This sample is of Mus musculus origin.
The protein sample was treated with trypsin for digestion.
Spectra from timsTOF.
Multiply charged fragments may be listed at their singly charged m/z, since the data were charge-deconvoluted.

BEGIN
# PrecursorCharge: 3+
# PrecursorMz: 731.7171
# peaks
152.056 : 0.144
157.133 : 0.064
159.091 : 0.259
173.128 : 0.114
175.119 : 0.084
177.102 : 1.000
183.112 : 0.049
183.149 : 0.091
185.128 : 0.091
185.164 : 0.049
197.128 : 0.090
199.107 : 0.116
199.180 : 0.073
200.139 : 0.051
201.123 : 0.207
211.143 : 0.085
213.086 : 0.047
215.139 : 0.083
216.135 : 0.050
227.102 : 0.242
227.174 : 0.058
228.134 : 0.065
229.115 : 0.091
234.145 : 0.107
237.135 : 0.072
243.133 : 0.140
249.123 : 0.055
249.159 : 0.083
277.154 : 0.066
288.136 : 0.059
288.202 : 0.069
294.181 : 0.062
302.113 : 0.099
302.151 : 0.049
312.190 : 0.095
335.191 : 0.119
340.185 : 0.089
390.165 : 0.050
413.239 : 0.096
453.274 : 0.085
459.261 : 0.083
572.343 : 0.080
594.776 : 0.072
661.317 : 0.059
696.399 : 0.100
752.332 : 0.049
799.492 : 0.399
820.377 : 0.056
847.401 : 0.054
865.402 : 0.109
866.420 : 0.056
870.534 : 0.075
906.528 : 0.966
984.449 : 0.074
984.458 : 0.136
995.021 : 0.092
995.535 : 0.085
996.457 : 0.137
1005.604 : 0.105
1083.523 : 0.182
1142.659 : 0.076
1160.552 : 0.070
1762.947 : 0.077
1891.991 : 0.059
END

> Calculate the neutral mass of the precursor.
That works out to 2192.129 Da: (m/z − 1.00728) × 3.

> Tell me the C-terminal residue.
Lysine, written K.

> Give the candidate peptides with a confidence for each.
(cam)-FPETGYLWHVPLTFITSK (85%) or anything else (15%)

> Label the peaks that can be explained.
177.102 a1
906.528 y8
159.091 imm. W
227.102 int(PE)
335.191 y3
199.107 int(PE-CO)
865.402 b7
234.145 y2
1005.604 y9
696.399 y6
312.190 int(PLT)
995.021 y17²⁺
183.149 int(PL-CO)
197.128 int(VP)
340.185 y6-NH3²⁺
211.143 int(PL)
459.261 int(PLTF)
215.139 int(LT)
249.159 int(YL-CO)
572.343 int(PLTFI)
1762.947 y15
1142.659 y10
594.776 b9²⁺
237.135 int(HV)
277.154 int(YL)
294.181 int(PLT-H2O)
1891.991 y16
661.317 int(PETGYL)
249.123 int(TF)
847.401 b7-H2O
216.135 y2-H2O
302.151 b2
752.332 b6

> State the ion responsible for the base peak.
m/z 177.102: a1, the first residue (F), charge 1+, minus CO.

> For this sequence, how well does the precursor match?
Error in ppm: -0.5 (calculated m/z 731.7175).

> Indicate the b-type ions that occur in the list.
b2, b6, b7 and b9.